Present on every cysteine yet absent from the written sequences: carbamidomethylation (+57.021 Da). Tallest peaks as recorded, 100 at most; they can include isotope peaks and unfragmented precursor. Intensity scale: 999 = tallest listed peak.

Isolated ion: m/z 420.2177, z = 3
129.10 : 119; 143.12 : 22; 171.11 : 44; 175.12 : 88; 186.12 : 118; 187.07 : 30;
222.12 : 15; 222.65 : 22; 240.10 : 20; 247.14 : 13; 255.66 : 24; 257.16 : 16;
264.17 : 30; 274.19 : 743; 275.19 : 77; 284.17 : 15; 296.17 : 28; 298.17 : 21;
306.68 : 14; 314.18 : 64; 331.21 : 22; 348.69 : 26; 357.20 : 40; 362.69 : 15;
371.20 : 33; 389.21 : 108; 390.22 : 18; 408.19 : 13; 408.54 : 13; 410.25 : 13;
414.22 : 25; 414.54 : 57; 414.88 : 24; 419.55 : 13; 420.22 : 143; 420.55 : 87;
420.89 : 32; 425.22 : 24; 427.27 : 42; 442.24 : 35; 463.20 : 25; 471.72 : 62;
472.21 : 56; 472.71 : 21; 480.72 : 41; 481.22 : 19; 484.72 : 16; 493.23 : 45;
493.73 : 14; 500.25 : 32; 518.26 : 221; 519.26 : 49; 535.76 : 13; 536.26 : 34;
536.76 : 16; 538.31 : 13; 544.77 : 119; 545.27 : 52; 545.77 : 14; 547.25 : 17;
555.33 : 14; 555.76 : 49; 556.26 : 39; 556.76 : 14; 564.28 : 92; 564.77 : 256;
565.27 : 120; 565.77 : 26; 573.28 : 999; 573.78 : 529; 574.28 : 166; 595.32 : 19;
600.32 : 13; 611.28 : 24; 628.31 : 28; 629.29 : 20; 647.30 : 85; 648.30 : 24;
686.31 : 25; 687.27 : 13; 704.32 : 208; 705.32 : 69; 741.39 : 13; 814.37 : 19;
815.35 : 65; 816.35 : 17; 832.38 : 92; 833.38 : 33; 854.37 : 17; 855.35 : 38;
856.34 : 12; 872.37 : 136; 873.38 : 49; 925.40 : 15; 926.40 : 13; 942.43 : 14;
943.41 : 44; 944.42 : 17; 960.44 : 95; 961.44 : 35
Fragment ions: a2 at 143.12, b2 at 171.11, y1 at 175.12, int(GK) at 186.12, int(GE) at 187.07, y2-NH3 at 257.16, y2 at 274.19, y2 isotope at 275.19, b6-NH3^2 at 298.17, b6^2 at 306.68, int(GKQ) at 314.18, b7-NH3^2 at 362.69, b7^2 at 371.20, y3 at 389.21, y3 isotope at 390.22, precursor-H2O^3 at 414.22, precursor-NH3^3 at 414.54, precursor-NH3^3 isotope at 414.88, precursor^3 at 420.22, precursor^3 isotope at 420.55, precursor^3 2nd isotope at 420.89, b4 at 427.27, int(GKQQ) at 442.24, y8-H2O^2 at 471.72, y8-NH3^2 at 472.21, y8-NH3^2 isotope at 472.71, y8^2 at 480.72, y8^2 isotope at 481.22, b9-NH3^2 at 484.72, b9^2 at 493.23, b9^2 isotope at 493.73, y4-H2O at 500.25, y4 at 518.26, y4 isotope at 519.26, y9-H2O^2 at 535.76, y9-NH3^2 at 536.26, y9-NH3^2 isotope at 536.76, y9^2 at 544.77, y9^2 isotope at 545.27, y9^2 2nd isotope at 545.77, b5 at 555.33, y10-H2O^2 at 564.28, y10-NH3^2 at 564.77, y10-NH3^2 isotope at 565.27, y10-NH3^2 2nd isotope at 565.77, y10^2 at 573.28, y10^2 isotope at 573.78, y10^2 2nd isotope at 574.28, b6-NH3 at 595.32, y5-H2O at 629.29, y5 at 647.30, y5 isotope at 648.30, y6-H2O at 686.31, y6 at 704.32, y6 isotope at 705.32, b7 at 741.39, y7-H2O at 814.37, y7-NH3 at 815.35, y7-NH3 isotope at 816.35, y7 at 832.38, y7 isotope at 833.38, y8-H2O at 942.43, y8-NH3 at 943.41, y8-NH3 isotope at 944.42, y8 at 960.44, y8 isotope at 961.44
First choice: LGKQQGEEDVR
Posterior probability: 99%
Not ruled out: none close
Formula: C51H87N17O20
Monoisotopic mass: 1257.6313 Da
Error: -0.0 ppm
Backbone bonds with an ion: 10 of 10
Observed mass: 1257.631 Da

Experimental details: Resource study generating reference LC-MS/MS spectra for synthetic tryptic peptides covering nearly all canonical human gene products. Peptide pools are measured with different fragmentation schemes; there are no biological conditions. Fragmentation | HCD. These are synthetic peptides, not a digest.